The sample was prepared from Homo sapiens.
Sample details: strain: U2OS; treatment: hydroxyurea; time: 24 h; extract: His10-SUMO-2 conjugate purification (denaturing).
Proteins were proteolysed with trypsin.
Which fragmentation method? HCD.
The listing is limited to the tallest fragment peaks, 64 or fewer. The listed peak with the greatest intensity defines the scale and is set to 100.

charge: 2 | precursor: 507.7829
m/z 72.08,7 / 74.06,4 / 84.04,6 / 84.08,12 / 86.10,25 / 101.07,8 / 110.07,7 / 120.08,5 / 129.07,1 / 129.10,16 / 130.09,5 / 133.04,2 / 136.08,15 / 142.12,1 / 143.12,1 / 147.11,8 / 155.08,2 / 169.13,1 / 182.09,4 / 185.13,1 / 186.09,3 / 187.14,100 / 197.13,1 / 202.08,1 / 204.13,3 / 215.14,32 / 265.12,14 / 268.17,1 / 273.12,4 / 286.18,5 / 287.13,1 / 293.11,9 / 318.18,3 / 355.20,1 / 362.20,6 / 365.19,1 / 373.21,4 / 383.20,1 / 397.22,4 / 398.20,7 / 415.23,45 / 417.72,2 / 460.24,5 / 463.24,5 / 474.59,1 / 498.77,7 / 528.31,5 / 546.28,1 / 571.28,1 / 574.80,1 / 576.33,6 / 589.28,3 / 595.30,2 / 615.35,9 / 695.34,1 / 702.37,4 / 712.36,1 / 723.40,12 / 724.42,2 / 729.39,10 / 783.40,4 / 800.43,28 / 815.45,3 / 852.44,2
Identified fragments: a1 at 74.06, K-NH3 immonium at 84.08, L/I immonium at 86.10, y1-H2O at 129.10, y1-NH3 at 130.09, y1 at 147.11, internal LA at 185.13, internal AN at 186.09, a2 at 187.14, b2-H2O at 197.13, y2 at 204.13, b2 at 215.14, b3-H2O at 268.17, internal ANS at 273.12, b3 at 286.18, y3 at 318.18, y7(2+) at 365.19, b4-NH3 at 383.20, y4-H2O at 397.22, y4-NH3 at 398.20, y4 at 415.23, precursor-H2O(2+) at 498.77, y5 at 528.31, y6 at 615.35, y7-NH3 at 712.36, y7 at 729.39, y8-NH3 at 783.40, y8 at 800.43
Potential peptides:
1. TLANSLPNGK (very strong)
Theoretical neutral mass: 1013.5506 Da; Intensity explained: 70%; Protein match: BEN domain-containing protein 7 (BEND7, Q8N7W2); Residues: 324-333; Protein's organism: Homo sapiens; Observed mass: 1013.551 Da; Residues whose order the peaks leave open: T1-L2